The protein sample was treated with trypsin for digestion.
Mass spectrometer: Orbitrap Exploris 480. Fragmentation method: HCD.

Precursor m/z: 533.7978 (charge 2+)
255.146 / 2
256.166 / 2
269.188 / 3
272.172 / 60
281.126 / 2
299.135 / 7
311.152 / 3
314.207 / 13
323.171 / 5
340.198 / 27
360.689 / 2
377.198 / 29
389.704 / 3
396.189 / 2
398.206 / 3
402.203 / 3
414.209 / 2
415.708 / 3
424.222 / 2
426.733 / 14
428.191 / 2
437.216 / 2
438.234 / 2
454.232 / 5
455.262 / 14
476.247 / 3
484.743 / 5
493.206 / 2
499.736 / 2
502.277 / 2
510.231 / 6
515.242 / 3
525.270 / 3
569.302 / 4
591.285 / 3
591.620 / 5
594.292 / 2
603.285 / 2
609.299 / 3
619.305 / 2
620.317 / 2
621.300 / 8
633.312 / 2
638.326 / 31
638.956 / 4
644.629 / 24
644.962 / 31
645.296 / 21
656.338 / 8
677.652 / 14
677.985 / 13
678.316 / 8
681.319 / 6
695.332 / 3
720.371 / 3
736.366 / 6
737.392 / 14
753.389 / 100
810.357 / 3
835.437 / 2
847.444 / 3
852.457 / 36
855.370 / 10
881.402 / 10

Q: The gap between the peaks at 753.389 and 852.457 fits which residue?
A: The observed gap, 99.068, agrees with the residue mass of valine (V), 99.068.

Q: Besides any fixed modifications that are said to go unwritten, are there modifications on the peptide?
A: Negative.

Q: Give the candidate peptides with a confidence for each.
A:
* TIVPSNPNKP (prob. 0.99)

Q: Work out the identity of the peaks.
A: 753.389 y7; 852.457 y8; 638.326 y6-H2O; 377.198 y7^2; 340.198 y3-H2O; 426.733 y8^2; 455.262 y4; 314.207 b3; 656.338 y6; 299.135 int(PSN); 736.366 y7-NH3; 510.231 int(PSNPN); 569.302 y5; 398.206 int(VPSN); 281.126 int(PSN-H2O); 396.189 int(PSNP); 438.234 y4-NH3; 835.437 y8-NH3

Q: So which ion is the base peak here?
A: mz=753.389; ion=y7; description=the last 7 residues (PSNPNKP), charge 1+

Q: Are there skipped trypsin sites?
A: The peptide contains none.

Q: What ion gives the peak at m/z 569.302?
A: You are looking at y5 at m/z 569.302, which corresponds to the last 5 residues (NPNKP), charge 1+.

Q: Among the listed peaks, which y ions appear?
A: y4, y5, y6, y7 and y8.